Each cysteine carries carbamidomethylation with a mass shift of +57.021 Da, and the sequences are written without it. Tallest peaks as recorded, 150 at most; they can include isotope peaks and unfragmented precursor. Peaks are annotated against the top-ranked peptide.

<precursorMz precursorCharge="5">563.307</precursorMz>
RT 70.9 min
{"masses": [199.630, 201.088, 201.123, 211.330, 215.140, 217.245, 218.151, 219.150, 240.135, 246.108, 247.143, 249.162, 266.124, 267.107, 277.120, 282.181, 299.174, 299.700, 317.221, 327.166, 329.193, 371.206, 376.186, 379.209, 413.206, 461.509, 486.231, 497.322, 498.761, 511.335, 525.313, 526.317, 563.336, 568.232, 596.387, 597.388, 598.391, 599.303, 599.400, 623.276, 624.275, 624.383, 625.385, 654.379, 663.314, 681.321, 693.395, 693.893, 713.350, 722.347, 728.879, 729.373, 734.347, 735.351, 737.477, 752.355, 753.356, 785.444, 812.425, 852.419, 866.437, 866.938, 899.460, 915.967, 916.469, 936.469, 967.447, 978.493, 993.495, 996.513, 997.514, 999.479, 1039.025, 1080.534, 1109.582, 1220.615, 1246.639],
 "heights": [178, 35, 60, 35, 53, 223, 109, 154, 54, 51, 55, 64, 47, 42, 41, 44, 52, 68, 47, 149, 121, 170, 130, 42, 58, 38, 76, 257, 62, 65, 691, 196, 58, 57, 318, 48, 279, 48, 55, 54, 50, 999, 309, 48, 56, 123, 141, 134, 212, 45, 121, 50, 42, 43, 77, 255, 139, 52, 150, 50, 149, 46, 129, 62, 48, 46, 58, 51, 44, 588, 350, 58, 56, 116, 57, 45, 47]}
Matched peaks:
m/z 371.206: y3 +HSK
m/z 486.231: y4 +D
m/z 713.350: y6 +NI
m/z 812.425: y7 +V
m/z 899.460: y8 +S
m/z 996.513: y9 +P
m/z 498.761: y9++
m/z 1109.582: y10 +L
m/z 866.437: y15++
m/z 915.967: y16++ +V
m/z 329.193: b3 +ART
m/z 525.313: b5 +PV
m/z 624.383: b6 +V
m/z 737.477: b7 +L
m/z 978.493: y9-H2O
m/z 1220.615: y11-NH3
m/z 497.322: a5
m/z 596.387: a6
m/z 201.123: internal LS
m/z 246.108: internal SGT
m/z 266.124: internal HQ
m/z 267.107: internal EH
m/z 379.209: internal HQL
m/z 526.317: b5 isotope
m/z 597.388: a6 isotope
m/z 625.385: b6 isotope
m/z 866.938: y15++ isotope
m/z 916.469: y16++ isotope
m/z 997.514: y9 isotope
Best hit: ARTPVVLSGTVDLEHQLPSVNIDHSK - very strong
Modified residues: none; Molecular formula: C122H202N36O40; Calculated mass: 2811.4879 Da; Intensity explained: 58%; Bonds covered: 13 of 25; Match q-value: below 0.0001; From protein: Catabolite control protein A (ccpA, O07329); Protein positions: 142-167; Measured neutral mass: 2811.499 Da; Order taken from the database: A1-T3, P4-V5, S8-T10, D12-Q16, N21-I22, H24-K26
Another precursor seems to contribute: AEEHTIALGQMTEKIPAIVAK/4 at m/z 563.31, with b2 201.088, y2 218.151, y3 317.221, b5 568.232, y6 598.391, b6 681.321, b7 752.355

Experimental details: Species of origin: Streptococcus mutans serotype C. Sample details: material: cytoplasmic membrane; medium: Terleckyj defined medium; genotype: sfp deletion. Digestion of the proteins employed trypsin. Run on Q Exactive HF.